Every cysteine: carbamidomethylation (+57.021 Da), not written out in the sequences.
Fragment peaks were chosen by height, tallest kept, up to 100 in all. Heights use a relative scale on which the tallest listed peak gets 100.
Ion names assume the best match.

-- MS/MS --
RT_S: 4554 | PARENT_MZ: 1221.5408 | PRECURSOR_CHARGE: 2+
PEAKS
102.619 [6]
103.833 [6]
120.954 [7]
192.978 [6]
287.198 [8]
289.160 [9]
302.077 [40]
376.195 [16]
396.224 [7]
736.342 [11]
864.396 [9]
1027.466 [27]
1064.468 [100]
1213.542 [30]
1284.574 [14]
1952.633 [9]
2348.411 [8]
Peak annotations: 289.160 y3 +GGR; 376.195 y4 +S; 736.342 y7 +CTV; 864.396 y8 +Q; 1027.466 y9 +Y; 1213.542 y10 +W; 1284.574 y11 +A; 1064.468 y19^2
Sequences that fit: {"VTNPGPNGEEYAWYQCTVSGGR": "90%"}
Elemental formula: C105H152N30O36S | Precursor mass error: -1.5 ppm | Share of listed intensity explained: 69% | Backbone bonds with an ion: 8 of 21 | Order not shown by the fragments: V1-N3, P4-Y11, C16-V18, G20-R22

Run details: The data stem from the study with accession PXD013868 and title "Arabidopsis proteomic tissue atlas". Biological source: Arabidopsis thaliana. Sample conditions: strain: Columbia-0; genotype: wild type. The peptides come from proteins digested with trypsin. The instrument was Q Exactive HF, and the fragmentation method was HCD.